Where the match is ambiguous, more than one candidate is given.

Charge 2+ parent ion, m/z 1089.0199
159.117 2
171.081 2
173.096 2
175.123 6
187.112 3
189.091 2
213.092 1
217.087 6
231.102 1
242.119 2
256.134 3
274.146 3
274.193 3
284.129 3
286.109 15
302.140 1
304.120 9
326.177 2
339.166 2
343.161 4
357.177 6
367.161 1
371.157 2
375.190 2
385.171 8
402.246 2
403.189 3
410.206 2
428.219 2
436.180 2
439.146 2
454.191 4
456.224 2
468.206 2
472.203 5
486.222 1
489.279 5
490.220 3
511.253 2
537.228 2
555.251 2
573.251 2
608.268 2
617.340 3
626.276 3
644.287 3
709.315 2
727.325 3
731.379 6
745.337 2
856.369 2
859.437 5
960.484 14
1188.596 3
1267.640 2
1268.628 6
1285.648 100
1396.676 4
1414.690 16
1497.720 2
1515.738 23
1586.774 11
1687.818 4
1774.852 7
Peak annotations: 402.246 = y3 +QVR, 489.279 = y4 +S, 617.340 = y5 +Q, 731.379 = y6 +N, 859.437 = y7 +Q, 960.484 = y8 +T, 1188.596 = y10 +VE, 1285.648 = y11 +P, 1414.690 = y12 +E, 1515.738 = y13 +T, 1586.774 = y14 +A, 1687.818 = y15 +T, 1774.852 = y16 +S, 1267.640 = y11-H2O, 1268.628 = y11-NH3, 1396.676 = y12-H2O, 1497.720 = y13-H2O, 385.171 = b4-H2O, 472.203 = b5-H2O, 573.251 = b6-H2O, 644.287 = b7-H2O, 745.337 = b8-H2O
Potential peptides:
* TDSVSTATEPVETQNQSQVR (0.99)
Modifications: none
Formula: C87H145N27O38
Precursor error: +0.4 ppm
Explained intensity: 65%
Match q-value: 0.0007
Protein match: Testis-expressed protein 2 isoform X1 (LOC118264196, A0A9R0E8R1)
Residues: 593-612
Taxon: Spodoptera frugiperda
Precursor neutral mass: 2176.025 Da

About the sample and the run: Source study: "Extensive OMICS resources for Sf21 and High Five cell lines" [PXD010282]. Species in the dataset: Spodoptera frugiperda and Trichoplusia ni. For digestion, trypsin was used. Fragment m/z values are singly charged equivalents where a charge could be assigned, and as recorded otherwise.